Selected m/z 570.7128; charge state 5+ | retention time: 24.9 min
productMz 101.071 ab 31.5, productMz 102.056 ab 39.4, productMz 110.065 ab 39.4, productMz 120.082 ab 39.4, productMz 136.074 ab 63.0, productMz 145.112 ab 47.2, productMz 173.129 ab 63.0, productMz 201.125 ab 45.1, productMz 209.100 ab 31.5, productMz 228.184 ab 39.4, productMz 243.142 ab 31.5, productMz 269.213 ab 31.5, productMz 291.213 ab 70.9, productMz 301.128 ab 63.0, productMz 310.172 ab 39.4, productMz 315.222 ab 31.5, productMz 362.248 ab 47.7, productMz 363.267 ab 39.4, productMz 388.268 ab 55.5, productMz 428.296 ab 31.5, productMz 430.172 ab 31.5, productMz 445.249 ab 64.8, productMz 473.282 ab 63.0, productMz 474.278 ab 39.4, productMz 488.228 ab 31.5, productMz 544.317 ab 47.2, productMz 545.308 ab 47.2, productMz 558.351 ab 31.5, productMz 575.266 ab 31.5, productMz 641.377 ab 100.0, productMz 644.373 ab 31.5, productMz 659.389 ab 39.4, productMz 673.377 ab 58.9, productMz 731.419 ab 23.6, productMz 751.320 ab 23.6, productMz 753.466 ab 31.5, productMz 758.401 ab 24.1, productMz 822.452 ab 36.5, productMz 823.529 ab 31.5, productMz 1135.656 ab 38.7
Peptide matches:
* [iTRAQ4plex]-LTNAEQVSLLEYHASPEYK[iTRAQ4plex]PK[iTRAQ4plex] | high, 90%
PTMs: an iTRAQ 4-plex tag on the N-terminus, an iTRAQ 4-plex tag on K19 and an iTRAQ 4-plex tag on K21
Theoretical neutral mass: 2848.5336 Da
Intensity explained: 34%
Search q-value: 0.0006
From protein: FAS1 domain-containing protein (COLO4_12576, A0A1R3K0I2)
Protein positions: 242-262
Neutral mass: 2848.528 Da
Residues whose order the peaks leave open: L1-N3, Q6-E17, Y18-K19
Annotation:
productMz 101.071 ab 31.5 ion imm Q, productMz 102.056 ab 39.4 ion imm E, productMz 110.065 ab 39.4 ion unassigned, productMz 120.082 ab 39.4 ion unassigned, productMz 136.074 ab 63.0 ion imm Y, productMz 145.112 ab 47.2 ion cleaved tag, productMz 173.129 ab 63.0 ion unassigned, productMz 201.125 ab 45.1 ion unassigned, productMz 209.100 ab 31.5 ion unassigned, productMz 228.184 ab 39.4 ion unassigned, productMz 243.142 ab 31.5 ion unassigned, productMz 269.213 ab 31.5 ion unassigned, productMz 291.213 ab 70.9 ion y1, productMz 301.128 ab 63.0 ion unassigned, productMz 310.172 ab 39.4 ion unassigned, productMz 315.222 ab 31.5 ion unassigned, productMz 362.248 ab 47.7 ion unassigned, productMz 363.267 ab 39.4 ion unassigned, productMz 388.268 ab 55.5 ion y2, productMz 428.296 ab 31.5 ion unassigned, productMz 430.172 ab 31.5 ion internal EYH, productMz 445.249 ab 64.8 ion unassigned, productMz 473.282 ab 63.0 ion b3, productMz 474.278 ab 39.4 ion b3 isotope, productMz 488.228 ab 31.5 ion unassigned, productMz 544.317 ab 47.2 ion b4, productMz 545.308 ab 47.2 ion unassigned, productMz 558.351 ab 31.5 ion unassigned, productMz 575.266 ab 31.5 ion unassigned, productMz 641.377 ab 100.0 ion unassigned, productMz 644.373 ab 31.5 ion unassigned, productMz 659.389 ab 39.4 ion unassigned, productMz 673.377 ab 58.9 ion b5, productMz 731.419 ab 23.6 ion unassigned, productMz 751.320 ab 23.6 ion unassigned, productMz 753.466 ab 31.5 ion unassigned, productMz 758.401 ab 24.1 ion unassigned, productMz 822.452 ab 36.5 ion unassigned, productMz 823.529 ab 31.5 ion y4, productMz 1135.656 ab 38.7 ion unassigned

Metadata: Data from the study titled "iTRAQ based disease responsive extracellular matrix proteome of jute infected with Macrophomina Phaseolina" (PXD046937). Biological source: Corchorus olitorius. ECM proteins extracted with CaCl2 buffer from seedlings, acetone washed, trypsin digested, iTRAQ 4-plex labelled, pooled, SCX fractionated into 8 fractions, nanoLC-MS/MS on TripleTOF 6600 in IDA mode. Sample details: run type: fraction series; material: seedling extracellular matrix; extract: CaCl2-extracted cell wall proteins; itraq mix: uninfected control (114), Macrophomina phaseolina infected 24 h (115), 48 h (116), 96 h (117); fraction: SCX fraction 5. The protein sample was treated with trypsin for digestion. Source instrument: TripleTOF 6600.